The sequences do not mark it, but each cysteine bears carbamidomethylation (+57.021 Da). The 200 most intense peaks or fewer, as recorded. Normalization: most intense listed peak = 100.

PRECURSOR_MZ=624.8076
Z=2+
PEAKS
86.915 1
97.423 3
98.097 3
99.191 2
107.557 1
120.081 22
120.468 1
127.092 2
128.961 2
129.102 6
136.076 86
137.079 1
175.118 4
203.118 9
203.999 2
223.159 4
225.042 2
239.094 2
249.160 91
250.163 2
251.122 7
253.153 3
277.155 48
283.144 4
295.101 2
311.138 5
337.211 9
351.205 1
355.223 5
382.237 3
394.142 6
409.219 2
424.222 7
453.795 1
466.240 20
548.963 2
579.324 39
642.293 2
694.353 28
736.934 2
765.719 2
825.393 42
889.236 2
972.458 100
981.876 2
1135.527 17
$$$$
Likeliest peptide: IYFMDLGFSR - confident, 99%
Mods: none
Calculated monoisotopic mass: 1247.6009 Da
Intensity explained: 87%
Source protein: Branched-chain-amino-acid aminotransferase (ilvE2, A0A060HII9)
Stretches of unproven order: F8-S9
Fragment ions:
120.081,F immonium
136.076,Y immonium
137.079,Y immonium iso1
175.118,y1
249.160,a2
250.163,a2 iso1
277.155,b2
283.144,int. YF-CO
311.138,int. YF
394.142,int. FMD
409.219,y3
424.222,b3
466.240,y4
579.324,y5
694.353,y6
825.393,y7
972.458,y8
1135.527,y9

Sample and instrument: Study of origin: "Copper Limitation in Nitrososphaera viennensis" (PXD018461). The sample is from Nitrososphaera viennensis EN76. Conditions of this sample: strain: EN76; material: cells; treatment: copper limitation (TETA chelator); time: 13 days; extract: TRIzol protein extract. Proteolysis was carried out with trypsin. Acquisition instrument: Q Exactive Plus. Where isotope peaks gave a fragment's charge, it was converted to its singly charged m/z.